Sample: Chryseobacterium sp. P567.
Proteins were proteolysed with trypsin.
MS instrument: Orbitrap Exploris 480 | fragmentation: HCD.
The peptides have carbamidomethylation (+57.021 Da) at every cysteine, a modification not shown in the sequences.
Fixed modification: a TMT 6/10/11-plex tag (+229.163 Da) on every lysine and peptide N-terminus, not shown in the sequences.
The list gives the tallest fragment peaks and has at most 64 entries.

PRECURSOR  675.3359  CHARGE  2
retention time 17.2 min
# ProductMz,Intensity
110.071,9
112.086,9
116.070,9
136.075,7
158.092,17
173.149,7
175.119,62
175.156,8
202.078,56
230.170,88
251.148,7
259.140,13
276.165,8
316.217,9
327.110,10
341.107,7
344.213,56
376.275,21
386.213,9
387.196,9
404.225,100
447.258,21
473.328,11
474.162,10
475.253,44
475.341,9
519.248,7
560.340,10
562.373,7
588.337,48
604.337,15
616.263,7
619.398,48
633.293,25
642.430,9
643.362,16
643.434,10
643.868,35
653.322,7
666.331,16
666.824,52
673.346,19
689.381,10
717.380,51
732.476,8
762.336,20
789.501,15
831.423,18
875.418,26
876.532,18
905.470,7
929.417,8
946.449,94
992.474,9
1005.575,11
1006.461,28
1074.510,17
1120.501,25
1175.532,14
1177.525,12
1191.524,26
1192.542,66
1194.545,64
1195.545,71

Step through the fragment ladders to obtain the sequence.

The 2+ precursor ion, m/z 675.3359, has neutral mass 1348.657 Da.

For the y series, read from the C-terminus and start from water plus a proton (19.018):
y1 175.119: +156.101 = R
y2 276.165: +101.046 = T
y3 404.225: +128.060 = Q
y4 519.248: +115.023 = D
y5 633.293: +114.045 = N
y6 762.336: +129.043 = E
y7 875.418: +113.082 = L/I
y8 1006.461: +131.043 = M
Delta mass, final y ion to intact peptide (MH+): 343.20 = N with the terminal +229.16

b ladder (N-terminus first), start = proton (1.007):
b1 344.213: +343.206 = N with the terminal +229.16
b2 475.253: +131.040 = M
b3 588.337: +113.084 = L/I
b4 717.380: +129.043 = E
b5 831.423: +114.043 = N
b6 946.449: +115.026 = D
b7 1074.510: +128.061 = Q
Whole peptide (MH+, less water) minus the last b ion: 257.14 = a gap that may be R + T (this step gives no order)

The match is the peptide NMLENDQTR. Its calculated mass is 1348.661 Da. The ladders do not distinguish L from I.

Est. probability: 99%
Peaks accounted for:
ion	m/z
imm R-17	112.09
y1-17	158.09
y1	175.12
cleaved tag	230.17
y2-17	259.14
y2	276.17
a1	316.22
b1	344.21
y3-18	386.21
y3-17	387.20
y3	404.23
a2	447.26
b2	475.25
y4	519.25
a3	560.34
b3	588.34
y5-17	616.26
y5	633.29
precursor-18^2	666.33
precursor-17^2	666.82
a4	689.38
b4	717.38
y6	762.34
b5	831.42
y7	875.42
b6-17	929.42
b6	946.45
y8	1006.46
b7	1074.51